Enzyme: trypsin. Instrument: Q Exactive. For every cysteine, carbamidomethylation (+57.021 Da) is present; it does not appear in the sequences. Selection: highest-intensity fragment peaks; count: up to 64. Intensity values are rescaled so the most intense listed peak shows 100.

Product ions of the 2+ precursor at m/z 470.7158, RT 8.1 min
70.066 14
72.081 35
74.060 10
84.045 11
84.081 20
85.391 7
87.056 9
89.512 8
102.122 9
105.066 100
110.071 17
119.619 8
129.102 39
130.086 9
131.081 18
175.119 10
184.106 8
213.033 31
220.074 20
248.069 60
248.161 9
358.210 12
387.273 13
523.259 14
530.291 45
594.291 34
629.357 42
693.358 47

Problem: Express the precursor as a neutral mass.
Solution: In daltons, 939.417, from (m/z − 1.00728) × 2.

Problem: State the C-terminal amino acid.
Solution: Lysine (K)

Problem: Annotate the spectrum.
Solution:
y2 +TK: 248.16
y4 +M[Oxidation]Q: 523.26
y5 +A: 594.29
y6 +V: 693.36
b2 +SC: 248.07
y1-18: 129.10
y1-17: 130.09
y3-18: 358.21
y5-64: 530.29
y6-64: 629.36
a2: 220.07
imm V: 72.08
imm T: 74.06
imm Q-17: 84.05
imm K-17: 84.08

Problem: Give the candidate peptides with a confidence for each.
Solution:
1. SCVAM[Oxidation]QTK (0.99)

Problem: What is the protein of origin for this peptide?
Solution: MRC (MEDL_68372, A0A8S3VHE5), residues 431 to 438.

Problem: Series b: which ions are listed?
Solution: b2.